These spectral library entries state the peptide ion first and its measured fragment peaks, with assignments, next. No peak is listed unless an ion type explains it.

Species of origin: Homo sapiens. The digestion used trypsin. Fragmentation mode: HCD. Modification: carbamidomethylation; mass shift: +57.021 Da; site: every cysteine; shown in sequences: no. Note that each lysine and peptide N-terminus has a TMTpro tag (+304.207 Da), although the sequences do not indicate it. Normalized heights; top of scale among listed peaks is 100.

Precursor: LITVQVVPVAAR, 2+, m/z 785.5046
112.087 8 imm R-NH3
158.092 14 y1-NH3
175.119 86 y1
268.166 12 internal-PVA
300.167 10 y3-NH3
305.215 50 cleaved tag
317.192 6 y3
329.182 6 internal-TVQ
339.202 8 internal-PVAA
390.305 46 a1
418.300 100 b1
428.252 6 internal-TVQV
442.267 5 internal-ITVQ
496.288 16 y5-NH3
513.314 34 y5
531.384 47 b2
612.383 16 y6
614.422 8 b3-H2O
632.432 29 b3
711.452 13 y7
713.488 8 b4-H2O
731.501 22 b4
822.483 7 y8-NH3
839.509 27 y8
859.560 29 b5
938.580 24 y9
958.626 26 b6
1039.624 56 y10
1057.692 15 b7
1152.709 57 y11
Confidence in the match: almost certain

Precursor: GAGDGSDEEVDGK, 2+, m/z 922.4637
305.215 21 cleaved tag
362.237 19 b1
405.279 10 a2
433.275 15 b2
451.321 15 y1
490.297 6 b3
508.343 100 y2
605.322 60 b4
623.369 35 y3
662.346 7 b5
721.377 4 a6
722.439 19 y4
749.374 8 b6
833.469 4 y5-H2O
851.480 14 y5
864.403 41 b7
913.459 12 p-H2O^2+
962.508 5 y6-H2O
965.454 4 a8
980.520 20 y6
993.443 15 b8
1094.493 6 a9
1095.548 9 y7
1122.485 35 b9
1193.560 7 a10
1221.554 20 b10
1239.602 28 y9
1318.569 5 b11-H2O
1336.582 45 b11
1394.624 4 y11-NH3
1411.642 11 y11
1482.705 4 y12
Confidence in the match: almost certain

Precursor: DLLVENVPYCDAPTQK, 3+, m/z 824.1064
136.075 36 imm Y
305.215 15 cleaved tag
389.243 29 y4^2+
420.243 17 b1
451.321 59 y1
533.327 32 b2
536.180 24 internal-PYCD
579.379 22 y2
646.411 91 b3
680.429 27 y3
745.479 58 b4
777.478 100 y4
848.522 21 y5
874.524 47 b5
988.565 42 b6
Confidence in the match: almost certain

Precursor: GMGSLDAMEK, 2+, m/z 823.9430
305.216 46 cleaved tag
334.242 3 a1
362.238 29 b1
451.322 54 y1
465.284 12 a2
493.278 19 b2
550.301 16 b3
562.355 5 y2-H2O
580.364 33 y2
609.337 12 a4
619.320 5 b4-H2O
637.331 34 b4
711.405 27 y3
722.419 11 a5
732.402 4 b5-H2O
750.415 21 b5
782.442 59 y4
814.941 5 p-H2O^2+
847.430 2 b6-H2O
865.442 100 b6
880.436 2 y5-NH3
897.469 22 y5
908.485 6 a7
936.479 50 b7
1010.553 10 y6
1039.531 6 a8
1067.519 29 b8
1097.583 6 y7
1154.606 14 y8
1168.561 6 a9
1196.561 27 b9
1285.645 6 y9
Confidence in the match: almost certain

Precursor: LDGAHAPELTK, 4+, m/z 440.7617
110.071 100 imm H
141.102 4 internal-AP-CO
169.097 6 internal-AP
181.109 4 internal-AH-CO
199.107 8 internal-PE-CO
209.103 9 internal-AH
226.164 2 y1^2+
227.103 18 internal-PE
266.124 3 internal-GAH
267.683 2 y2-H2O^2+
276.689 6 y2^2+
298.139 4 internal-APE
305.216 18 cleaved tag
337.161 3 internal-GAHA
340.187 5 internal-PEL
390.305 2 a1
390.720 4 b5-H2O^2+
399.726 67 b5^2+
418.301 11 b1
426.240 4 b6-H2O^2+
434.294 1 y1-NH3
435.245 41 b6^2+
437.273 2 y5-H2O^2+
451.322 76 y1
472.792 1 y6-H2O^2+
483.771 7 b7^2+
533.326 13 b2
548.292 27 b8^2+
552.369 26 y2
562.352 8 a3
590.348 16 b3
633.391 13 a4
643.376 2 b4-H2O
647.445 4 y3-H2O
661.385 69 b4
770.447 6 a5
776.485 2 y4-H2O
798.443 16 b5
841.483 2 a6
869.482 10 b6
873.540 4 y5-H2O
Confidence in the match: almost certain